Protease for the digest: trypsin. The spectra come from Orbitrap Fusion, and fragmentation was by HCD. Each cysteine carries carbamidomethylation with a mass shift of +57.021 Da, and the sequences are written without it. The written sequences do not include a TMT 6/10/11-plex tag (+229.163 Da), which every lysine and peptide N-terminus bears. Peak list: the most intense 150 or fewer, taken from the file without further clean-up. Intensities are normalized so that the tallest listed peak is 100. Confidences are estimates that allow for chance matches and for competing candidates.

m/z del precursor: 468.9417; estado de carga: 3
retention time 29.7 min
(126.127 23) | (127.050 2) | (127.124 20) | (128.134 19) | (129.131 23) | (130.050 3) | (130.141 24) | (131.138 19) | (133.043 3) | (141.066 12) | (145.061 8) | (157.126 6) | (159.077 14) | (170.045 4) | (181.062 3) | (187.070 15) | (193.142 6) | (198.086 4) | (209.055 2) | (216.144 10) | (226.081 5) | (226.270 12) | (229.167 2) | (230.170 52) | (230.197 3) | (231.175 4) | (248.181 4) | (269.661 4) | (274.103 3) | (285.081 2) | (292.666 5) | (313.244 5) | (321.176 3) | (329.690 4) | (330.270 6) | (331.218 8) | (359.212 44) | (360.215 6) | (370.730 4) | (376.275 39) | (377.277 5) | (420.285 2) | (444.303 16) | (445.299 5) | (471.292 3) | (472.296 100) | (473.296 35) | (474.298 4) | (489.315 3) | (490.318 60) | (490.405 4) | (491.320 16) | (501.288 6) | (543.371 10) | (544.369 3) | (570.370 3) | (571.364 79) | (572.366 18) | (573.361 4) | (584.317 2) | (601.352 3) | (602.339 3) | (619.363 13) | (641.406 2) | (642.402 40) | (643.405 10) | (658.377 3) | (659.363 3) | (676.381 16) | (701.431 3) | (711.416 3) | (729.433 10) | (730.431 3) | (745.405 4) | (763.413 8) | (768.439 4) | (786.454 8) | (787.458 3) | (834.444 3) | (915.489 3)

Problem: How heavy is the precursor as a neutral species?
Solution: That works out to 1403.803 Da: (m/z − 1.00728) × 3.

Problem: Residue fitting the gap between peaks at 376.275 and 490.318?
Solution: The match is asparagine (N): gap 114.043, residue mass 114.043.

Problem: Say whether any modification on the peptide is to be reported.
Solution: No, nothing to report.

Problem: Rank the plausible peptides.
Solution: {"ELVASGENK": "very strong"}

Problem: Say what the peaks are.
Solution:
b2 472.296
b3 571.364
y2 490.318
cleaved tag 230.170
b1 359.212
b4 642.402
y1 376.275
b2 isotope 473.296
reporter 130.141
reporter 129.131
reporter 126.127
reporter 127.124
reporter 131.138
reporter 128.134
b3 isotope 572.366
y4 676.381
y2 isotope 491.320
a2 444.303
int(GE) 187.070
int(AS) 159.077
y3 619.363
int(AS-H2O) 141.066
a3 543.371
b5 729.433
b4 isotope 643.405
int(SG) 145.061
y5 763.413
b6 786.454
a1 331.218
b1 isotope 360.215
y1 isotope 377.277
cleaved tag isotope 231.175
b2 2nd isotope 474.298
b6-H2O 768.439
y4-H2O++ 329.690
y5-H2O 745.405
b5 isotope 730.431
b5-H2O 711.416
b6 isotope 787.458
y3-NH3 602.339
y3-H2O 601.352
y4-H2O 658.377
int(SGE) 274.103
a3 isotope 544.369
b7 915.489
y6 834.444
int(SG-H2O) 127.050

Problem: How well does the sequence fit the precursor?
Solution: Error +0.5 ppm vs. calculated m/z 468.9415.

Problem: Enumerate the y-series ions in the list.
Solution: y1, y2, y3, y4, y5 and y6.

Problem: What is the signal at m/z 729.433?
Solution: m/z 729.433 is assigned as b5, that is, the first 5 residues (ELVAS), charge 1+.

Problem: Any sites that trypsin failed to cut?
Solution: Zero missed sites.